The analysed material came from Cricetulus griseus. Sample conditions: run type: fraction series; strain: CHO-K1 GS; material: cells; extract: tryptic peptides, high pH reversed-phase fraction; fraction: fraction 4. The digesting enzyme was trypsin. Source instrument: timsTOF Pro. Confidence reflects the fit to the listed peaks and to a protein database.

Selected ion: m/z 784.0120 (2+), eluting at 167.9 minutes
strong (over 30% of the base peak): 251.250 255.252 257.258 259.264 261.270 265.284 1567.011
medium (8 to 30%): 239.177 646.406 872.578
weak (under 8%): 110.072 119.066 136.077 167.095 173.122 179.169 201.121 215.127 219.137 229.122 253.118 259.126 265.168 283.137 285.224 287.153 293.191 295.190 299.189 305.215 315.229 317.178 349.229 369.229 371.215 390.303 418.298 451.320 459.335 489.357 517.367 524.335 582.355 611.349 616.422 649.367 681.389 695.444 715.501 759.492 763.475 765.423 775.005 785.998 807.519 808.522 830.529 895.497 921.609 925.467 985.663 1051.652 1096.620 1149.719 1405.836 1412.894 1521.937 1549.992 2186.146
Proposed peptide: [TMTpro]-IVEILLMK[TMTpro]
Posterior probability: 90%
Modifications: a TMTpro tag on the N-terminus and a TMTpro tag on K8; Molecular formula: C61[13C]14H133N11[15N]4O17S; Precursor mass error: +1.2 ppm; Intensity explained: 28%; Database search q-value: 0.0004; From protein: Heterogeneous nuclear ribonucleoprotein G (LOC100770709, G3H9H7); Position in protein: 34-41; Neutral mass: 1566.009 Da
Fragment ions: 305.215 (intact tag), 390.303 (a1), 418.298 (b1), 451.320 (y1), 517.367 (b2), 582.355 (y2), 646.406 (b3), 695.444 (y3), 759.492 (b4), 775.005 (parent-H2O++), 808.522 (y4), 872.578 (b5), 921.609 (y5), 985.663 (b6), 1149.719 (y7), 1567.011 (parent)